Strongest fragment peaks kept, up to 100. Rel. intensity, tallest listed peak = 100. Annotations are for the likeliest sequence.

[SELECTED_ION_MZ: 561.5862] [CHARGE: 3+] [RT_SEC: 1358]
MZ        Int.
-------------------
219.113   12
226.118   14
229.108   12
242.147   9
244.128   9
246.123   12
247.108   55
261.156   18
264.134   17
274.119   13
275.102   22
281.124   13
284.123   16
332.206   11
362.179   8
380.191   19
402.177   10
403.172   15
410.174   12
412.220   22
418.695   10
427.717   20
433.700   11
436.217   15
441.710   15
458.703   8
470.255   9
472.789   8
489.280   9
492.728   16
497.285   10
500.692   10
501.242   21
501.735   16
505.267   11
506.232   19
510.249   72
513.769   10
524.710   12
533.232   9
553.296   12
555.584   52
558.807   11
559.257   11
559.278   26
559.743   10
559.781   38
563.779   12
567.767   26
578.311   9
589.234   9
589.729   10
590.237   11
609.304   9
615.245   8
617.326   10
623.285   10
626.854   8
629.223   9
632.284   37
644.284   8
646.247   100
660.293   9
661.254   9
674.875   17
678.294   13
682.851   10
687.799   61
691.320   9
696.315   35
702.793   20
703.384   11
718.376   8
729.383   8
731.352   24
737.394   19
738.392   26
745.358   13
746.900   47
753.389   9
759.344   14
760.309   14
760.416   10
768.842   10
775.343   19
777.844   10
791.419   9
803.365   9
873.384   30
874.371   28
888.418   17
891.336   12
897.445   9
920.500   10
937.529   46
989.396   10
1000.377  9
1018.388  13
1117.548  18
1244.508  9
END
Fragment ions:
* 261.156 = y2 +NK
* 617.326 = y5 +ENL
* 510.249 = y8^2 +MRD
* 567.767 = y9^2 +D
* 632.284 = y10^2 +E
* 696.315 = y11^2 +Q
* 777.844 = y12^2 +Y
* 244.128 = y2-NH3
* 436.217 = y7-NH3^2
* 501.242 = y8-H2O^2
* 501.735 = y8-NH3^2
* 559.257 = y9-NH3^2
* 623.285 = y10-H2O^2
* 687.799 = y11-NH3^2
* 768.842 = y12-H2O^2
* 274.119 = b2-H2O
* 275.102 = b2-NH3
* 402.177 = b3-H2O
* 646.247 = b5-H2O
* 524.710 = b8-H2O^2
* 589.234 = b9-H2O^2
* 589.729 = b9-NH3^2
* 702.793 = b11-H2O^2
* 760.309 = b12-NH3^2
* 264.134 = a2
* 555.584 = prec-H2O^3
Putative IDs:
- QYQEDMRDENLNK - 99%
Calculated mass: 1681.7366 Da
Precursor mass error: +0.1 ppm
Backbone bonds with an ion: 7 of 12
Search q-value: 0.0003
Neutral mass: 1681.737 Da
Order not fixed by the main ion series: M6-D8, E9-L11, N12-K13

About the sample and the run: The sample was obtained from Arabidopsis thaliana. Recorded for this sample: extract: IgG bead affinity purification, in-gel tryptic digest. The peptides result from digestion with trypsin. The spectra were recorded on maXis.